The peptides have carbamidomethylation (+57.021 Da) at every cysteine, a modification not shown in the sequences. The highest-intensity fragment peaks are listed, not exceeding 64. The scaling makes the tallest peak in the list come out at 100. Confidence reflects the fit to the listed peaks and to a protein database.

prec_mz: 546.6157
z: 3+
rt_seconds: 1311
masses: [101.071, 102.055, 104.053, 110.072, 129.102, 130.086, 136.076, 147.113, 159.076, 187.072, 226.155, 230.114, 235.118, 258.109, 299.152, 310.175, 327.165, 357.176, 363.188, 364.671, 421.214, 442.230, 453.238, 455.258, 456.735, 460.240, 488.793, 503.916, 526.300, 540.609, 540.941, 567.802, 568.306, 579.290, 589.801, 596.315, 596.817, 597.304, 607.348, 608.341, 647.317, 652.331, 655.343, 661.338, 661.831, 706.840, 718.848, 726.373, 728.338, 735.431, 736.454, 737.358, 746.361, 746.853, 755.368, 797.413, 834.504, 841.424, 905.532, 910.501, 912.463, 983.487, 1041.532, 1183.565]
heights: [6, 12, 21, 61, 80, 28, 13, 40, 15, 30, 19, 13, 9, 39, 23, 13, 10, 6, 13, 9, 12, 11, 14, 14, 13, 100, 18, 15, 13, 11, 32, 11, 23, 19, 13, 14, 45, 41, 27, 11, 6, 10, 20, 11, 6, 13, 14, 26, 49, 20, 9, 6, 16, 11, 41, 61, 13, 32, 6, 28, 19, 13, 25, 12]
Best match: KPTQAEAALMHPSEK
Assignment confidence: 0.99
Formula: C70H116N20O23S; Precursor mass error: +0.6 ppm; Cleavages seen: 12 of 14; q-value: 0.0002; Taxon: Toxoplasma gondii
Explained peaks:
mz,ion
460.240,y4
129.102,y1-H2O
797.413,b8
110.072,immonium H
728.338,y6
597.304,y5
755.368,y14^2+
147.113,y1
540.941,p-NH3^3+
841.424,y7
910.501,b9
130.086,y1-NH3
726.373,b7
1041.532,b10
299.152,y5^2+
104.053,immonium M
655.343,b6
579.290,y5-H2O
226.155,b2
912.463,y8
746.361,b14^2+
503.916,y14^3+
455.258,b4
363.188,y3
456.735,y8^2+
230.114,internal TQ
310.175,b3-NH3
589.801,b11^2+
706.840,y13^2+
983.487,y9
526.300,b5
1183.565,y11
421.214,y7^2+
102.055,immonium E
540.609,p-H2O^3+
442.230,y4-H2O
746.853,y14-NH3^2+
327.165,internal PTQ
235.118,internal HP
364.671,y6^2+
737.358,b14-H2O^2+
647.317,y12-H2O^2+
101.071,immonium Q

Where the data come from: The sample under study is from Toxoplasma gondii RH. The study sought to identify conoid-associated proteins in Toxoplasma gondii tachyzoites by proximity biotinylation (BioID). Three apical bait proteins (SAS6L, RNG2, MORN3) were fused to the biotin ligase BirA*, and streptavidin-enriched proteins were compared with those from the untagged parental line by label-free spectral counting. Sample details: strain: RH Δku80 TATi; material: tachyzoites; treatment: biotin; dose: 150 µM; time: 24 h; medium: ED1 medium in human foreskin fibroblasts; extract: streptavidin pulldown. Proteolytic enzyme: trypsin. Measurements were performed with Q Exactive as the instrument.